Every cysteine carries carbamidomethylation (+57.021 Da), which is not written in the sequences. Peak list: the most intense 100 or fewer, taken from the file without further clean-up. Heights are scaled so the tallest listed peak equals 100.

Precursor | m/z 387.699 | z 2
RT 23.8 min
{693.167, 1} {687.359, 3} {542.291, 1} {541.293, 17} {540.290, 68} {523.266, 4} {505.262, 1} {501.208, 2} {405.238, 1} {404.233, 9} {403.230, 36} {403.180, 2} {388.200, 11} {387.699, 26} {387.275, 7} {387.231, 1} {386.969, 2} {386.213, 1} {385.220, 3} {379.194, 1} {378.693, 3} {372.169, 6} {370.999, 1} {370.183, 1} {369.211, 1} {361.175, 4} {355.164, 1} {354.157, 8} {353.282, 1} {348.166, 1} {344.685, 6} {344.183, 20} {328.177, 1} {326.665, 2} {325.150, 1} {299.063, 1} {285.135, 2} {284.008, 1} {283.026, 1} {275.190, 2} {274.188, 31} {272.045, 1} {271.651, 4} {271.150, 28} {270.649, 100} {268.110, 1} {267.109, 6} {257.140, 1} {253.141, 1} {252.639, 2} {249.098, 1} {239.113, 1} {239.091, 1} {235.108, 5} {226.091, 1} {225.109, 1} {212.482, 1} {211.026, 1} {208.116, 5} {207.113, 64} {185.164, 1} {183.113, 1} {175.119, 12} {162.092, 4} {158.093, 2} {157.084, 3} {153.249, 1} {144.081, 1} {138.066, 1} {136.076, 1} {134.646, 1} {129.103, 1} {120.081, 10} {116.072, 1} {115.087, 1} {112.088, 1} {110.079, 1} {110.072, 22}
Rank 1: SFHEVR
Reliability: confident, 98%
Alternative assignments: none found
Elemental formula: C34H51N11O10
Explained intensity: 91%
Bond coverage: 5 of 5
Source protein: GTP-binding protein Rit1 (RIT1, Q92963)
Residues: 107-112
Measured neutral mass: 773.383 Da
Order not fixed by the main ion series: none
Labelled peaks: 175.119 [y1], 274.188 [y2], 403.230 [y3], 540.290 [y4], 270.649 [y4^2], 687.359 [y5], 344.183 [y5^2], 235.108 [b2], 372.169 [b3], 501.208 [b4], 158.093 [y1-NH3], 385.220 [y3-H2O], 523.266 [y4-NH3], 354.157 [b3-H2O], 207.113 [a2], 378.693 [parent-H2O^2], 387.699 [parent^2], 239.113 [int(HE-CO)], 249.098 [int(HE-H2O)], 257.140 [int(FH-CO)], 267.109 [int(HE)], 285.135 [int(FH)], 110.072 [imm(H)], 112.088 [imm(R-NH3)], 120.081 [imm(F)], 208.116 [a2+i], 268.110 [int(HE)+i], 271.150 [y4^2+i], 271.651 [y4^2+2i], 275.190 [y2+i], 344.685 [y5^2+i], 355.164 [b3-H2O+i], 379.194 [parent-H2O^2+i], 388.200 [parent^2+i], 404.233 [y3+i], 405.238 [y3+2i], 541.293 [y4+i]

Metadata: Derived from Homo sapiens. The protein sample was treated with trypsin for digestion. Spectra were acquired by HCD fragmentation.